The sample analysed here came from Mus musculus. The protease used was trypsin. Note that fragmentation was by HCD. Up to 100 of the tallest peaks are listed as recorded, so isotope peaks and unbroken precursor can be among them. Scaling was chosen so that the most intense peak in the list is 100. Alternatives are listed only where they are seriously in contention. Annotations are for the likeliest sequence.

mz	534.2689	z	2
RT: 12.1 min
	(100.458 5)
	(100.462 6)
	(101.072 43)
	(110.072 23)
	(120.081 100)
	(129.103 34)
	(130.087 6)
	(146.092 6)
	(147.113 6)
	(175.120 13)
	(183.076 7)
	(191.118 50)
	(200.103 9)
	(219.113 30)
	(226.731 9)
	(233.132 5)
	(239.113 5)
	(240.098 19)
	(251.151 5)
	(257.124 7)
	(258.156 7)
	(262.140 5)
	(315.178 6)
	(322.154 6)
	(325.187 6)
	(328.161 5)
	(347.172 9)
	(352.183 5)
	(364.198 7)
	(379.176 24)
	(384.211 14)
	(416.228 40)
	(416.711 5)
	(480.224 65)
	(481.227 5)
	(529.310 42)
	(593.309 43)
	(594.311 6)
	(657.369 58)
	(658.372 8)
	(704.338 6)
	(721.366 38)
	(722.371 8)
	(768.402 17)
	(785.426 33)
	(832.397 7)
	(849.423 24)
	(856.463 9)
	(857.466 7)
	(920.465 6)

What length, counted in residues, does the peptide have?
Residue count: 9.

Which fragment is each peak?
175.12 (y1); 322.15 (y2); 379.18 (y3); 480.22 (y4); 593.31 (y5); 721.37 (y6); 849.42 (y7); 920.47 (y8); 219.11 (b2); 347.17 (b3); 258.16 (y2-CH4SO); 315.18 (y3-CH4SO); 416.23 (y4-CH4SO); 529.31 (y5-CH4SO); 657.37 (y6-CH4SO); 704.34 (y6-NH3); 352.18 (y6-H2O++); 785.43 (y7-CH4SO); 832.40 (y7-NH3); 856.46 (y8-CH4SO); 191.12 (a2); 200.10 (AQ internal); 257.12 (QQ internal); 328.16 (AQQ internal); 101.07 (Imm-Q); 120.08 (Imm-F); 481.23 (y4 M+1); 594.31 (y5 M+1); 658.37 (y6-CH4SO M+1); 722.37 (y6 M+1); 857.47 (y8-CH4SO M+1)

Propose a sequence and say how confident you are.
FAQQITGM(ox)R
Est. probability: 99%

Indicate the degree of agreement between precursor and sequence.
That is an error of +0.3 ppm, since the calculated m/z is 534.2688.

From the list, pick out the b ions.
b2 and b3.

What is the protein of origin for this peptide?
Ras-related protein Rab-12 (Rab12, P35283), residues 172 to 180.

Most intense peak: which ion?
Identity of m/z 120.081: Imm-F - the immonium ion of phenylalanine.